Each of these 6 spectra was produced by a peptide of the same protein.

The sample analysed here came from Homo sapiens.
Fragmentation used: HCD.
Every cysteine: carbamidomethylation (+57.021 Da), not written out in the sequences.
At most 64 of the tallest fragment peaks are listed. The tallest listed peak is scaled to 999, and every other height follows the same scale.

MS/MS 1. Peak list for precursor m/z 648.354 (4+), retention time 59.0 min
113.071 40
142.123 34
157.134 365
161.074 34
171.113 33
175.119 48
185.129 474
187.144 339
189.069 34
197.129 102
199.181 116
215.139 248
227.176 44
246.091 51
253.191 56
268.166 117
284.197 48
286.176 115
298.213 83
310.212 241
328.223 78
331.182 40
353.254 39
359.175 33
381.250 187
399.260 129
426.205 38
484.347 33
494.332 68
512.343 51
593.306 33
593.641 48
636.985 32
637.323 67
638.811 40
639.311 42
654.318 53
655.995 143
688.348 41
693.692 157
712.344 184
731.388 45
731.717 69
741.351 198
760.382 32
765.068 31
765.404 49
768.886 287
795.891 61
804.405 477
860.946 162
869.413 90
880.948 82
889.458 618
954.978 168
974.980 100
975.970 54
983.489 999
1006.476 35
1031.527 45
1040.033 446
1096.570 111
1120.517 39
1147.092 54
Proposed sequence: IALTLLGMGLALFRNHQSSYQTR
Assignment confidence: 99%
Fragment matches:
113.071 40 unassigned
142.123 34 unassigned
157.134 365 a2
161.074 34 int(GM-CO)
171.113 33 int(LG)
175.119 48 y1
185.129 474 b2
187.144 339 int(LT-CO)
189.069 34 int(GM)
197.129 102 int(LT-H2O)
199.181 116 int(LL-CO)
215.139 248 int(LT)
227.176 44 int(LL)
246.091 51 int(GMG)
253.191 56 unassigned
268.166 117 int(ALT-H2O)
284.197 48 int(LLG)
286.176 115 int(ALT)
298.213 83 b3
310.212 241 int(LTL-H2O)
328.223 78 int(LTL)
331.182 40 unassigned
353.254 39 unassigned
359.175 33 int(LGMG)
381.250 187 b4-H2O
399.260 129 b4
426.205 38 y10+++
484.347 33 a5
494.332 68 b5-H2O
512.343 51 b5
593.306 33 y15+++
593.641 48 y15+++ isotope
636.985 32 y16+++
637.323 67 y16+++ isotope
638.811 40 y10++
639.311 42 y10++ isotope
654.318 53 y5
655.995 143 y17+++
688.348 41 unassigned
693.692 157 y18+++
712.344 184 y11++
731.388 45 y19+++
731.717 69 y19+++ isotope
741.351 198 y6
760.382 32 y12-NH3++
765.068 31 y20+++
765.404 49 y20+++ isotope
768.886 287 y12++
795.891 61 y13-NH3++
804.405 477 y13++
860.946 162 y14++
869.413 90 y7
880.948 82 y15-NH3++
889.458 618 y15++
954.978 168 y16++
974.980 100 y17-NH3++
975.970 54 unassigned
983.489 999 y17++
1006.476 35 y8
1031.527 45 y18-NH3++
1040.033 446 y18++
1096.570 111 y19++
1120.517 39 y9
1147.092 54 y20++

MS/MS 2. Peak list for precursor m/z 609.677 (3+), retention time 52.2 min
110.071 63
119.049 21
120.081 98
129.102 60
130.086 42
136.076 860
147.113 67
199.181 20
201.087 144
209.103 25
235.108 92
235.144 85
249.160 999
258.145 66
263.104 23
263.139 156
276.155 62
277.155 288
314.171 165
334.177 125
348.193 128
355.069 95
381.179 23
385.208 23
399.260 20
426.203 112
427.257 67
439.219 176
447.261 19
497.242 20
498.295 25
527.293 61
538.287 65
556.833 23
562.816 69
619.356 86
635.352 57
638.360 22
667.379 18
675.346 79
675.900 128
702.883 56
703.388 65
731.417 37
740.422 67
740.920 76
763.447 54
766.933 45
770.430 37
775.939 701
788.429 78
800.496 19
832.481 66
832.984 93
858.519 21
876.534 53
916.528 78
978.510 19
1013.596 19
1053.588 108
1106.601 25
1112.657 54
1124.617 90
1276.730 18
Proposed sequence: YIAELLAHKIHVYEK
Assignment confidence: 99%
Fragment matches:
110.071 63 immonium H
119.049 21 unassigned
120.081 98 unassigned
129.102 60 y1-H2O
130.086 42 y1-NH3
136.076 860 immonium Y
147.113 67 y1
199.181 20 unassigned
201.087 144 int(AE)
209.103 25 int(AH)
235.108 92 unassigned
235.144 85 int(VY-CO)
249.160 999 a2
258.145 66 y2-H2O
263.104 23 unassigned
263.139 156 int(VY)
276.155 62 y2
277.155 288 b2
314.171 165 int(IAE)
334.177 125 unassigned
348.193 128 b3
355.069 95 unassigned
381.179 23 unassigned
385.208 23 unassigned
399.260 20 unassigned
426.203 112 unassigned
427.257 67 int(IAEL)
439.219 176 y3
447.261 19 unassigned
497.242 20 unassigned
498.295 25 unassigned
527.293 61 y8++
538.287 65 y4
556.833 23 unassigned
562.816 69 y9++
619.356 86 y10++
635.352 57 unassigned
638.360 22 unassigned
667.379 18 y11-NH3++
675.346 79 y5
675.900 128 y11++
702.883 56 unassigned
703.388 65 unassigned
731.417 37 y12-H2O++
740.422 67 y12++
740.920 76 y12++ isotope
763.447 54 unassigned
766.933 45 y13-H2O++
770.430 37 unassigned
775.939 701 y13++
788.429 78 y6
800.496 19 unassigned
832.481 66 y14++
832.984 93 y14++ isotope
858.519 21 unassigned
876.534 53 unassigned
916.528 78 y7
978.510 19 unassigned
1013.596 19 unassigned
1053.588 108 y8
1106.601 25 y9-H2O
1112.657 54 unassigned
1124.617 90 y9
1276.730 18 unassigned

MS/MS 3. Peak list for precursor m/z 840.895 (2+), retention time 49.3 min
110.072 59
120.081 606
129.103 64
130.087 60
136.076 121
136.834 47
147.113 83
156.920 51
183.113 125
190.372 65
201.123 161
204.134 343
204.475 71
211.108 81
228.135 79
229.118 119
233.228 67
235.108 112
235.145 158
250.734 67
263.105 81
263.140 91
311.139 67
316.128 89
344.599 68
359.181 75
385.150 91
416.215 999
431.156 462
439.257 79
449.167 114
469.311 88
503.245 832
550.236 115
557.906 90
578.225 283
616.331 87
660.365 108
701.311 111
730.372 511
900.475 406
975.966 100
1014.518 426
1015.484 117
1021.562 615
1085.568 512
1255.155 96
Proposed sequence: EGFDFANGINISPDGK
Assignment confidence: 99%
Fragment matches:
110.072 59 unassigned
120.081 606 immonium F
129.103 64 y1-H2O
130.087 60 y1-NH3
136.076 121 unassigned
136.834 47 unassigned
147.113 83 y1
156.920 51 unassigned
183.113 125 int(IS-H2O)
190.372 65 unassigned
201.123 161 int(IS)
204.134 343 y2
204.475 71 unassigned
211.108 81 unassigned
228.135 79 int(IN)
229.118 119 unassigned
233.228 67 unassigned
235.108 112 int(FD-CO)
235.145 158 unassigned
250.734 67 unassigned
263.105 81 int(FD)
263.140 91 unassigned
311.139 67 unassigned
316.128 89 b3-H2O
344.599 68 unassigned
359.181 75 unassigned
385.150 91 unassigned
416.215 999 y4
431.156 462 b4-H2O
439.257 79 unassigned
449.167 114 b4
469.311 88 unassigned
503.245 832 y5
550.236 115 unassigned
557.906 90 unassigned
578.225 283 b5-H2O
616.331 87 y6
660.365 108 unassigned
701.311 111 unassigned
730.372 511 y7
900.475 406 y9
975.966 100 unassigned
1014.518 426 y10
1015.484 117 unassigned
1021.562 615 unassigned
1085.568 512 y11
1255.155 96 unassigned

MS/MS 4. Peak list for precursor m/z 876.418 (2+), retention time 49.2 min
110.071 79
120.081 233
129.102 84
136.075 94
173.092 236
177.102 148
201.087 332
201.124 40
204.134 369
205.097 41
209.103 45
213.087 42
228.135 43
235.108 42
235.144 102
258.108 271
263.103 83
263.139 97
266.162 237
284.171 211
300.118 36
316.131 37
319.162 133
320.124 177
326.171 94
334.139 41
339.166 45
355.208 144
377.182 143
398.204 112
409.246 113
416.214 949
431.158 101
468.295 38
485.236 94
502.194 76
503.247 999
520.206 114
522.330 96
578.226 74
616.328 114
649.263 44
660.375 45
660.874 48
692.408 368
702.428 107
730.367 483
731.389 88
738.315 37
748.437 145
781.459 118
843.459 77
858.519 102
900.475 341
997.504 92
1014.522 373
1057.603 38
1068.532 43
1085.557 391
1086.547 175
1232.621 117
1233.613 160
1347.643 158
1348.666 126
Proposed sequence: AEGFDFANGINISPDGK
Assignment confidence: 99%
Fragment matches:
110.071 79 unassigned
120.081 233 immonium F
129.102 84 y1-H2O
136.075 94 unassigned
173.092 236 a2
177.102 148 int(GF-CO)
201.087 332 b2
201.124 40 int(IS)
204.134 369 y2
205.097 41 int(GF)
209.103 45 unassigned
213.087 42 int(PD)
228.135 43 int(IN)
235.108 42 int(FD-CO)
235.144 102 unassigned
258.108 271 b3
263.103 83 int(FD)
263.139 97 unassigned
266.162 237 unassigned
284.171 211 unassigned
300.118 36 int(SPD)
316.131 37 int(EGF-H2O)
319.162 133 y3
320.124 177 int(GFD)
326.171 94 unassigned
334.139 41 int(EGF)
339.166 45 unassigned
355.208 144 unassigned
377.182 143 unassigned
398.204 112 y4-H2O
409.246 113 unassigned
416.214 949 y4
431.158 101 unassigned
468.295 38 unassigned
485.236 94 y5-H2O
502.194 76 b5-H2O
503.247 999 y5
520.206 114 b5
522.330 96 unassigned
578.226 74 unassigned
616.328 114 y6
649.263 44 b6-H2O
660.375 45 unassigned
660.874 48 unassigned
692.408 368 unassigned
702.428 107 unassigned
730.367 483 y7
731.389 88 unassigned
738.315 37 b7
748.437 145 unassigned
781.459 118 unassigned
843.459 77 y8
858.519 102 unassigned
900.475 341 y9
997.504 92 y10-NH3
1014.522 373 y10
1057.603 38 unassigned
1068.532 43 y11-NH3
1085.557 391 y11
1086.547 175 unassigned
1232.621 117 y12
1233.613 160 unassigned
1347.643 158 y13
1348.666 126 unassigned

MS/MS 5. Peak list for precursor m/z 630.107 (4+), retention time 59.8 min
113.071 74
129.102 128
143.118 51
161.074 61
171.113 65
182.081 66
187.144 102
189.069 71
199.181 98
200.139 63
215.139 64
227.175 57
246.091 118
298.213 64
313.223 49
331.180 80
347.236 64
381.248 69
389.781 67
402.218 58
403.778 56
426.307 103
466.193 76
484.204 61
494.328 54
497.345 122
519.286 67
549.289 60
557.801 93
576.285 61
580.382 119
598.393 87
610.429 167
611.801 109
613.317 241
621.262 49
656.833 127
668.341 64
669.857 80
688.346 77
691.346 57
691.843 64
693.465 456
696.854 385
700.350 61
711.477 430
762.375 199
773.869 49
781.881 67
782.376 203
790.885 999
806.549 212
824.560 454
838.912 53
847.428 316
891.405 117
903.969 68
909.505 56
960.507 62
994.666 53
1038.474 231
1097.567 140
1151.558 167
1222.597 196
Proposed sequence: AKLIALTLLGMGLALFRNHQSSY
Assignment confidence: 99%
Fragment matches:
113.071 74 unassigned
129.102 128 unassigned
143.118 51 int(LG-CO)
161.074 61 int(GM-CO)
171.113 65 int(LG)
182.081 66 y1
187.144 102 int(LT-CO)
189.069 71 int(GM)
199.181 98 int(LI-CO)
200.139 63 b2
215.139 64 int(LT)
227.175 57 int(LI)
246.091 118 int(GMG)
298.213 64 int(LIA)
313.223 49 b3
331.180 80 unassigned
347.236 64 b7-H2O++
381.248 69 unassigned
389.781 67 unassigned
402.218 58 unassigned
403.778 56 b8-H2O++
426.307 103 b4
466.193 76 y4-H2O
484.204 61 y4
494.328 54 unassigned
497.345 122 b5
519.286 67 unassigned
549.289 60 unassigned
557.801 93 unassigned
576.285 61 y9++
580.382 119 unassigned
598.393 87 unassigned
610.429 167 b6
611.801 109 y10++
613.317 241 unassigned
621.262 49 y5
656.833 127 unassigned
668.341 64 y11++
669.857 80 unassigned
688.346 77 y12-NH3++
691.346 57 unassigned
691.843 64 unassigned
693.465 456 b7-H2O
696.854 385 y12++
700.350 61 unassigned
711.477 430 b7
762.375 199 y13++
773.869 49 unassigned
781.881 67 y14-H2O++
782.376 203 y14-NH3++
790.885 999 y14++
806.549 212 b8-H2O
824.560 454 b8
838.912 53 y15-NH3++
847.428 316 y15++
891.405 117 y7
903.969 68 y16++
909.505 56 unassigned
960.507 62 unassigned
994.666 53 b10
1038.474 231 y8
1097.567 140 unassigned
1151.558 167 y9
1222.597 196 y10

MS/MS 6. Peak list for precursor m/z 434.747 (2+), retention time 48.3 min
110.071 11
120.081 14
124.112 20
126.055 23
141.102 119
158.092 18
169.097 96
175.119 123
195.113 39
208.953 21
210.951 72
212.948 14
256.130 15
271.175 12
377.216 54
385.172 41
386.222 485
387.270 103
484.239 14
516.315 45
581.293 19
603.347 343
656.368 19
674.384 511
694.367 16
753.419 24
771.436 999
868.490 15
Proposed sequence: PPASEVLR
Assignment confidence: 99%
Fragment matches:
110.071 11 unassigned
120.081 14 unassigned
124.112 20 unassigned
126.055 23 unassigned
141.102 119 int(PA-CO)
158.092 18 y1-NH3
169.097 96 int(PA)
175.119 123 y1
195.113 39 b2
208.953 21 unassigned
210.951 72 unassigned
212.948 14 unassigned
256.130 15 int(PAS)
271.175 12 y2-NH3
377.216 54 y7-H2O++
385.172 41 int(PASE)
386.222 485 y7++
387.270 103 y3
484.239 14 int(PASEV)
516.315 45 y4
581.293 19 b6
603.347 343 y5
656.368 19 y6-H2O
674.384 511 y6
694.367 16 unassigned
753.419 24 y7-H2O
771.436 999 y7
868.490 15 prec

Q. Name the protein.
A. Serum paraoxonase/arylesterase 1 (PON1, P27169).

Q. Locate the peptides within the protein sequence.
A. AKLIALTLLGMGLALFRNHQSSY (2-24), IALTLLGMGLALFRNHQSSYQTR (5-27), AEGFDFANGINISPDGK (217-233), EGFDFANGINISPDGK (218-233), YIAELLAHKIHVYEK (236-250), PPASEVLR (299-306).

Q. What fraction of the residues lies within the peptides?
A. That is 66 of 355 residues, so 19%.